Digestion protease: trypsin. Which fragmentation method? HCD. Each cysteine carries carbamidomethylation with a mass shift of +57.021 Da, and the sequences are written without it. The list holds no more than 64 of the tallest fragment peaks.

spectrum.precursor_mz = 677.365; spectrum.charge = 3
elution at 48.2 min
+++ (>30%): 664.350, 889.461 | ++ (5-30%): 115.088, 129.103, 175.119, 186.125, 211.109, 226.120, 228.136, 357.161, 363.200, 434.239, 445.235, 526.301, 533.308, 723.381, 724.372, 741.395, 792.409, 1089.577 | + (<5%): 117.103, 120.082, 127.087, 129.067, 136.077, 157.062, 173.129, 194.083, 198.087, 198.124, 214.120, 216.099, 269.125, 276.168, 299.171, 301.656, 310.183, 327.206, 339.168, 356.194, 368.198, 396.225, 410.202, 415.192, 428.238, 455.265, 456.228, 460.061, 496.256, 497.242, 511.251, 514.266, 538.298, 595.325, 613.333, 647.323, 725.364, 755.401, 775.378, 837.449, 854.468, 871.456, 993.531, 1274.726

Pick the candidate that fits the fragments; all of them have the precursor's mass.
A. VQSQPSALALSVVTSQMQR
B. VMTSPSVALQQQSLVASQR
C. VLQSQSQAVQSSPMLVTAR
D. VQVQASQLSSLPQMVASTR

Best fit: D
Looking at matched b and y ions, we get 2 for A, 1 for B, 2 for C and 16 for D.

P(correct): 0.99
Interpreted peaks: 175.12 is y1 | 198.09 is internal-SQ-H2O | 198.12 is internal-PQ-CO | 211.11 is b2-NH3 | 216.10 is internal-SQ | 226.12 is internal-PQ | 228.14 is b2 | 276.17 is y2 | 299.17 is internal-VQA | 327.21 is b3 | 356.19 is internal-QVQ | 357.16 is internal-PQM | 363.20 is y3 | 434.24 is y4 | 445.24 is y8^2 | 455.27 is b4 | 456.23 is internal-PQMV | 526.30 is b5 | 533.31 is y5 | 595.33 is b6-H2O | 613.33 is b6 | 647.32 is y6-NH3 | 664.35 is y6 | 723.38 is b7-H2O | 724.37 is b7-NH3 | 741.40 is b7 | 775.38 is y7-NH3 | 792.41 is y7 | 837.45 is b8-NH3 | 871.46 is y8-H2O | 889.46 is y8 | 1089.58 is y10